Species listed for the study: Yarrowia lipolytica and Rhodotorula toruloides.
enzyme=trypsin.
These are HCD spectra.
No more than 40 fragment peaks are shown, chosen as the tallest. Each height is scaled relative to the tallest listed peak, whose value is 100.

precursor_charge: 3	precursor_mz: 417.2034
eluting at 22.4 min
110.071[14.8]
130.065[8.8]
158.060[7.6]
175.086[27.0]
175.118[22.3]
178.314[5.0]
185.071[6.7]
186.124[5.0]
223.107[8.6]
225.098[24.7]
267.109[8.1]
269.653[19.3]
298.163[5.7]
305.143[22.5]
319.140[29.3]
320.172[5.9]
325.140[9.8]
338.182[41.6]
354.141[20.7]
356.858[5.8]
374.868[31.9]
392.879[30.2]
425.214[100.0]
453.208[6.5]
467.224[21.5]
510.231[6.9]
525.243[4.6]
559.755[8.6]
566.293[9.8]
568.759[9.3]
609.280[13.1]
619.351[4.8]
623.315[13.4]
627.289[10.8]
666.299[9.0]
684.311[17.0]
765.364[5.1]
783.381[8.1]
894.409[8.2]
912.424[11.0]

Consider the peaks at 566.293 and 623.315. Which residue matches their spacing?
The residue matching the gap of 57.022 is glycine (G), residue mass 57.021.

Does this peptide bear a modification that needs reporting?
Yes, it is modified: oxidation on W7.

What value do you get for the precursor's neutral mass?
First m/z − 1.00728, then × 3: 1248.588 Da.

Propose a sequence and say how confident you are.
{"LSHEVGW[+15.9949]SYR": 0.90}

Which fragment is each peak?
{"imm. H": 110.071, "y1": 175.118, "internal SH": 225.098, "internal HE": 267.109, "y4-H2O²⁺": 305.143, "b3-H2O": 320.172, "b3": 338.182, "internal SHE": 354.141, "y3": 425.214, "internal SHEV": 453.208, "b4": 467.224, "y8²⁺": 525.243, "y9-H2O²⁺": 559.755, "b5": 566.293, "y9²⁺": 568.759, "y4-H2O": 609.280, "b6": 623.315, "y4": 627.289, "y5-H2O": 666.299, "y5": 684.311, "y6-H2O": 765.364, "y6": 783.381, "b8-H2O": 894.409, "b8": 912.424}

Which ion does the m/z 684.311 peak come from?
That peak, m/z 684.311, is y5: the last 5 residues (GWSYR), charge 1+.